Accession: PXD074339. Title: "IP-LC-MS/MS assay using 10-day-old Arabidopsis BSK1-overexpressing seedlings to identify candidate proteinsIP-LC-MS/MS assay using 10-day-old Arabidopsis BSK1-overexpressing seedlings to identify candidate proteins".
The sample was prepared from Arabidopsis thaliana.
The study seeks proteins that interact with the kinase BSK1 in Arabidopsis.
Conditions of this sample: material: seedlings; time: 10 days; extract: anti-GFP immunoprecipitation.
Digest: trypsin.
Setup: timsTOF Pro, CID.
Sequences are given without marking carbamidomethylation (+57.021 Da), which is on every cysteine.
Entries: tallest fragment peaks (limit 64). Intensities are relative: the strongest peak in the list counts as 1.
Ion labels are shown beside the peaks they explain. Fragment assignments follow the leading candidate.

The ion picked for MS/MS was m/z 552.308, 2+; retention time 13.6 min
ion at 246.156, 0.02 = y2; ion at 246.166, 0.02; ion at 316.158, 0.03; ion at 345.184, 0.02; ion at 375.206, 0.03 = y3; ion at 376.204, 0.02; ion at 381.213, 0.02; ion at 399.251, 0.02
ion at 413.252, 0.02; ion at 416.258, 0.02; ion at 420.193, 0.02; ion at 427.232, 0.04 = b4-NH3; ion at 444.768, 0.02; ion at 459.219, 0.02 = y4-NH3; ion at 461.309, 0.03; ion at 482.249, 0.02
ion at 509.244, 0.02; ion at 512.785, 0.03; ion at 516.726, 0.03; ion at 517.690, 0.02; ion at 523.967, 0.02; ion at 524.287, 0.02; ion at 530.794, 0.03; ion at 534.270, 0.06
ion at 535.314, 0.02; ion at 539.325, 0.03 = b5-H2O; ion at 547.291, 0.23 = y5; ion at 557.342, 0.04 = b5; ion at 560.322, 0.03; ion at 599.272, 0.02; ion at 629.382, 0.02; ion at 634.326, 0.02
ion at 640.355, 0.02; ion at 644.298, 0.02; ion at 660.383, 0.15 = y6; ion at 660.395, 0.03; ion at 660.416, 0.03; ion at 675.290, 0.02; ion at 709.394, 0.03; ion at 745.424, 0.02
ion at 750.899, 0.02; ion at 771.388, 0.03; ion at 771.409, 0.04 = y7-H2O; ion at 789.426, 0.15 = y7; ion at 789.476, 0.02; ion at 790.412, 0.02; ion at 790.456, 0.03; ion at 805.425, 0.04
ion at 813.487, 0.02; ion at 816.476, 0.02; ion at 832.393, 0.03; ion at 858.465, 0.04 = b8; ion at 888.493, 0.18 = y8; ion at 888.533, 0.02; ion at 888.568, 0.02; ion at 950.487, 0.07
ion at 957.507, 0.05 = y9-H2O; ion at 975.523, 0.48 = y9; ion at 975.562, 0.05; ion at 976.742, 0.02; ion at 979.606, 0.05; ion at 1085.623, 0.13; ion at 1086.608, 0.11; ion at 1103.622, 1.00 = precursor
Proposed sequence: KSVEIATEAR
Estimated probability: 99%
Calculated mass: 1102.5982 Da
Bond coverage: 7 of 9